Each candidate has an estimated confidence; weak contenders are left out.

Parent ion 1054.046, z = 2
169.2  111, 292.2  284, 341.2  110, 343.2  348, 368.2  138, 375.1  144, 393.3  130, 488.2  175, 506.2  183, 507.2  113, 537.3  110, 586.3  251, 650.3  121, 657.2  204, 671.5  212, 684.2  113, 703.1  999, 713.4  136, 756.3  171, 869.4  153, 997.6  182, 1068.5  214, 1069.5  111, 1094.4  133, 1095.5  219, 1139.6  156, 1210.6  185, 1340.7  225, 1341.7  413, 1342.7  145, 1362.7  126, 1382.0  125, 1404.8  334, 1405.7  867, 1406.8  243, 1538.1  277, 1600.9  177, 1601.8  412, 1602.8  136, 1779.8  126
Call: DVLPTDGQAAAAQLVAGWPAR 99%
Mods: none | Formula: C93H147N27O29 | Cleavages seen: 9 of 20 | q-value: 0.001 | Protein: Disabled homolog 2-interacting protein (DAB2IP, Q5VWQ8) | Protein positions: 768-788 | Neutral mass: 2106.077 Da
What each peak is:
343.2: y3
586.3: y5
657.2: y6
756.3: y7
997.6: y9
1068.5: y10
1139.6: y11
1210.6: y12
1779.8: y18
869.4: y8 or a9
1069.5: y10+i

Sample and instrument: Organisms in this study: Homo sapiens and Human coronavirus OC43. Recorded for this sample: strain: HEK293; material: cells. Digestion enzyme: trypsin. MS/MS on Orbitrap Fusion Lumos, fragmentation by HCD. Fragments were measured at unit resolution, so match them within 0.5 m/z.